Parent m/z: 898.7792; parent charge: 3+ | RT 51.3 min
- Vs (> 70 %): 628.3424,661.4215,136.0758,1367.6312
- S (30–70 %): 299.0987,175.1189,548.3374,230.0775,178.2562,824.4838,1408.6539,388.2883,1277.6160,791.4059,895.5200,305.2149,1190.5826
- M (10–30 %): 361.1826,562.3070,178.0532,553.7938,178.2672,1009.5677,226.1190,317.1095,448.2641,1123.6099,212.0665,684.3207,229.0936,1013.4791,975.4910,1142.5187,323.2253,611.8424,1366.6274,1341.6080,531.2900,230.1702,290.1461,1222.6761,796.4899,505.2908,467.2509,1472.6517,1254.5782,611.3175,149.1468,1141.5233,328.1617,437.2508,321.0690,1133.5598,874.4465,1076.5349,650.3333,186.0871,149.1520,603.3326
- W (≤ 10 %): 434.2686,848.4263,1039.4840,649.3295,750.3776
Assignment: K(tmtpro)DLYANNVMSGGTTM(ox)YPGIADR
Confidence: high
PTMs: a TMTpro tag on K1 and oxidation on M15 | Calculated monoisotopic mass: 2693.3114 Da | Mass error: +1.6 ppm | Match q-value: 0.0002 | From protein: Actin, alpha skeletal muscle (Acta1, P68134) | Order not shown by the fragments: K1-D2, G11-T13, T14-M15, G18-I19
Assigned peaks:
628.34,y6
661.42,b3
136.08,Y immonium
175.12,y1
548.34,b2
824.48,b4
1408.65,y14-CH4SO
1277.62,y13-CH4SO
791.41,y7
895.52,b5
305.21,tag ion
1190.58,y12-CH4SO
361.18,y3
562.31,b7++
553.79,b7-NH3++
1009.57,b6
448.26,b5++
1123.61,b7
229.09,int. NN
975.49,y9-CH4SO
611.84,b8++
1341.61,y13
531.29,y5
290.15,y2
1222.68,b8
796.49,a4
505.29,b6++
1472.65,y14
1254.58,y12
611.32,y6-NH3
328.16,int. NNV
1133.56,y11-CH4SO
874.45,y8-CH4SO
1076.53,y10-CH4SO
186.09,int. AN
603.33,b8-NH3++
1039.48,y9

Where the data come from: Species: Mus musculus. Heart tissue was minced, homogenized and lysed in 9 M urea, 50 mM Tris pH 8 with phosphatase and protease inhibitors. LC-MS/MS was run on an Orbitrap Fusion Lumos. Sample details: material: heart. The protease used was trypsin. MS2 spectra: HCD, acquired on Orbitrap Fusion Lumos.